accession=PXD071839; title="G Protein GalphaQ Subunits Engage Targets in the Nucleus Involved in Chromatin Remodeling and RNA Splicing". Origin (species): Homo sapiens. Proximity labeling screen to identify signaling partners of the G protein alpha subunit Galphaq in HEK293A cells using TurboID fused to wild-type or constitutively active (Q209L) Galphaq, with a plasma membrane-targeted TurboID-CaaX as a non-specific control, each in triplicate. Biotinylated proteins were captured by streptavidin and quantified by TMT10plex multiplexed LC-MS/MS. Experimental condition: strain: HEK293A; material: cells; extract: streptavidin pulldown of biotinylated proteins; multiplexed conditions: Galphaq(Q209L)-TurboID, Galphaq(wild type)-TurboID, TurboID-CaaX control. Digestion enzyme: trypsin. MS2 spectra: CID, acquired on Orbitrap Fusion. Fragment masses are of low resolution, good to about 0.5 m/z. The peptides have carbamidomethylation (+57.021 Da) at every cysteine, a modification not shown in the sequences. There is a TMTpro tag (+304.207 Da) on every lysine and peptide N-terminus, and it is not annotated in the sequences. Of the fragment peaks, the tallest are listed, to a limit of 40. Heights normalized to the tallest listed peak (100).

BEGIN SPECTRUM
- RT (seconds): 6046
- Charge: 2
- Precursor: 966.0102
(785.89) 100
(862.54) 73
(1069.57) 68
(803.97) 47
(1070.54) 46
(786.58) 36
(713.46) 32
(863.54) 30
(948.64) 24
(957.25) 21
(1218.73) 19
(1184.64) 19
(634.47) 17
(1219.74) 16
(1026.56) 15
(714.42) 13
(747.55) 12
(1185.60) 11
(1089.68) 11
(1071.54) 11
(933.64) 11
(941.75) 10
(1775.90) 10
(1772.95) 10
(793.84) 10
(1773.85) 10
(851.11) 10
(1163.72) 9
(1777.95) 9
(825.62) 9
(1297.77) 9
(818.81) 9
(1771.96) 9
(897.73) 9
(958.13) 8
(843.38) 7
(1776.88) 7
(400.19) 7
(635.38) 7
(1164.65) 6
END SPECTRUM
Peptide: SLELN(+0.98)GAVEPSEGAPR - 90%
Mods: deamidation on N5 | Calculated mass: 1929.9968 Da | Mass error: +4.7 ppm | Intensity explained: 52% | Protein: Striatin-4 (STRN4, Q9NRL3) | Position in protein: 206-221 | Neutral mass: 1930.006 Da | Order not fixed by the main ion series: S1-E3, G6-V8, P10-E12, G13-R16
Assignments: 400.19: y4 | 634.47: b3 | 635.38: b3 iso1 | 713.46: y7 | 714.42: y7 iso1 | 747.55: b4 | 862.54: b5 | 863.54: b5 iso1 | 957.25: precursor-H2O++ | 1069.57: y11 | 1070.54: y11 iso1 | 1089.68: b8 | 1184.64: y12 | 1185.60: y12 iso1 | 1218.73: b9 | 1219.74: b9 iso1 | 1297.77: y13 or b10-H2O